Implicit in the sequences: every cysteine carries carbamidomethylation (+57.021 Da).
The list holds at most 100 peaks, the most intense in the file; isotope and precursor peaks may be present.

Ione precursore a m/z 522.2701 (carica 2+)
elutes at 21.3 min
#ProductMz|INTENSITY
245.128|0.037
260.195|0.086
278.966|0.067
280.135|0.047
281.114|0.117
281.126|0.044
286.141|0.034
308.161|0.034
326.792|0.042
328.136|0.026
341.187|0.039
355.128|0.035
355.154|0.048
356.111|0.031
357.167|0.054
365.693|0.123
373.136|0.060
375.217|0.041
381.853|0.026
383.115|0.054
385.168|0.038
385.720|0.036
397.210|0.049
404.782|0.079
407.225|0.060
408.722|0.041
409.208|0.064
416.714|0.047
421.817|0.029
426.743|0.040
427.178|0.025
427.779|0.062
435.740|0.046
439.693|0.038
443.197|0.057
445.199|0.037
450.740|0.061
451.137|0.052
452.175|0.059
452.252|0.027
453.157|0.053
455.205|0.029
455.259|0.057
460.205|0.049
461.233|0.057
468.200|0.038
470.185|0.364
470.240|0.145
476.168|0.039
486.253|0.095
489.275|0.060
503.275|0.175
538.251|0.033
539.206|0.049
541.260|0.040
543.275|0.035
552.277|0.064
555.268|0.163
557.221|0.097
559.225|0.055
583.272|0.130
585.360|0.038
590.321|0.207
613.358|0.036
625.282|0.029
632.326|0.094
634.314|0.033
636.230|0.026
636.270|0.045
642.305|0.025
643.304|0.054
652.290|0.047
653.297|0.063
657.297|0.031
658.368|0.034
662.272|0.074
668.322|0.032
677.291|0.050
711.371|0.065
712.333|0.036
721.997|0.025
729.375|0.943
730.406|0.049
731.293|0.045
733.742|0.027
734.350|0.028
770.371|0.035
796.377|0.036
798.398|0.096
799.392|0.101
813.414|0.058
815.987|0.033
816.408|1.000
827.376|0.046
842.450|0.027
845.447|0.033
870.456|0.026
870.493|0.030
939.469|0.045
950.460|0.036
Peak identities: 816.408 = y7 | 729.375 = y6 | 470.185 = int. PEQD | 503.275 = y4 | 583.272 = int. PEQDI | 798.398 = y7-18 | 486.253 = y4-17 | 632.326 = y5 | 260.195 = y2 | 711.371 = y6-18 | 373.136 = int. EQD | 652.290 = b6-17 | 375.217 = y3 | 541.260 = b5
Proposed peptides:
1. NLSPEQDIK (0.99)
Modified residues: none
Molecular formula: C44H74N12O17
Error: -3.7 ppm
Intensity explained: 43%
Bond coverage: 6 of 8
From protein: Acyl-coenzyme A thioesterase 9, mitochondrial (ACOT9, Q3SWX2)
Residues: 156-164
Organism: Bos taurus
Precursor neutral mass: 1042.526 Da
Residues the ladder does not order: N1-L2, I8-K9

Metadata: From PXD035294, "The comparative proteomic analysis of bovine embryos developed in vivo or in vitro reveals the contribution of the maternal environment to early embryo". This one is from Bos taurus. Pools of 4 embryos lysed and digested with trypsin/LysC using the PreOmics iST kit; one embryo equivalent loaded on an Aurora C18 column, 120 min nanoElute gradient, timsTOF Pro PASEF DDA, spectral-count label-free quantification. The protein sample was treated with trypsin for digestion. Measured on timsTOF.